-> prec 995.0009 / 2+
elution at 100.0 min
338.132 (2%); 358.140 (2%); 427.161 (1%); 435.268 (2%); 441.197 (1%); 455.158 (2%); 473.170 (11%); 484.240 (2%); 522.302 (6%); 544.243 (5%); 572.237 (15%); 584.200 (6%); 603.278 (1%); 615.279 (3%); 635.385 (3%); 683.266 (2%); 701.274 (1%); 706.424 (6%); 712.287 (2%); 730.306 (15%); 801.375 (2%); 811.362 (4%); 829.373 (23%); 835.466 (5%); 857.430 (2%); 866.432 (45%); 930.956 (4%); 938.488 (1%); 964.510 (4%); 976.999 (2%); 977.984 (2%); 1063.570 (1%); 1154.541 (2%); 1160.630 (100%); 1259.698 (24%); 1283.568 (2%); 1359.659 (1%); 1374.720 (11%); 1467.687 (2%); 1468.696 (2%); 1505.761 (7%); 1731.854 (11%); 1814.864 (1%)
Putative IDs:
1) KQ(+0.98)PEMDVPVEEALSLFR (99%)
Error: -2.6 ppm
Intensity explained: 92%
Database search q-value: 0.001
Measured neutral mass: 1987.987 Da
Marked peaks: 1160.630 (y10), 866.432 (y15 2+), 1259.698 (y11), 829.373 (b7), 730.306 (b6), 572.237 (internal PEMDV), 1731.854 (y15), 1374.720 (y12), 473.170 (internal PEMD), 1505.761 (y13), 706.424 (y6), 522.302 (y4), 835.466 (y7), 964.510 (y8), 930.956 (y16 2+), 811.362 (b7-H2O), 615.279 (b5), 635.385 (y5), 358.140 (internal PEM), 484.240 (b4), 857.430 (y15-H2O 2+), 435.268 (y3), 1154.541 (b10), 1283.568 (b11), 801.375 (a7), 1468.696 (b13 iso1), 1467.687 (b13), 712.287 (b6-H2O), 1063.570 (y9), 1814.864 (b16)

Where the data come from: Protein digestion was performed with trypsin. Note that the data were acquired on LTQ Orbitrap Velos with CID fragmentation.